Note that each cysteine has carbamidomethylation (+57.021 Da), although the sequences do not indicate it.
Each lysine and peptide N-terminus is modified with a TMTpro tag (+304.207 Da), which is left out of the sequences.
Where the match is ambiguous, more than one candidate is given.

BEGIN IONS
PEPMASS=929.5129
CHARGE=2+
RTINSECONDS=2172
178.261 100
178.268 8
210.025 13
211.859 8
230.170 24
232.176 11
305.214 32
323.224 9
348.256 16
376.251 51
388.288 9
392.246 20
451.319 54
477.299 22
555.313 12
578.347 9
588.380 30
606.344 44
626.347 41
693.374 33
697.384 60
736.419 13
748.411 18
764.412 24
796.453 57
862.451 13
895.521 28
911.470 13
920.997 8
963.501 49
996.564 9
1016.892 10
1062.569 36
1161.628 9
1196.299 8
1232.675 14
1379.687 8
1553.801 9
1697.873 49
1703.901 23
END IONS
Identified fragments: tag ion (305.214), b1+ (392.246), y1+ (451.319), b2+ (555.313), y2+ (588.380), b3+ (626.347), b4+ (697.384), y3+ (748.411), b5+ (796.453), y4+ (862.451), b6+ (895.521), precursor-NH3++ (920.997), y5+ (963.501), b7+ (996.564), y6+ (1062.569), y7+ (1161.628), y8+ (1232.675)
Putative IDs:
  SYAAVVTNCHK | 0.99
Formula: C69[13C]14H134N18[15N]4O23S | Backbone bonds with an ion: 10 of 10 | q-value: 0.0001 | Order not fixed by the main ion series: none

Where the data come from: The sample under study is from Mus musculus. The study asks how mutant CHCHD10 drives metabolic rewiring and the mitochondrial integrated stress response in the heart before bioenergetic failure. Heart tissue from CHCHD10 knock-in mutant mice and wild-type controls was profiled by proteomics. Conditions of this sample: material: heart. For digestion, trypsin was used. Fragmentation: HCD; instrument: Orbitrap Fusion Lumos.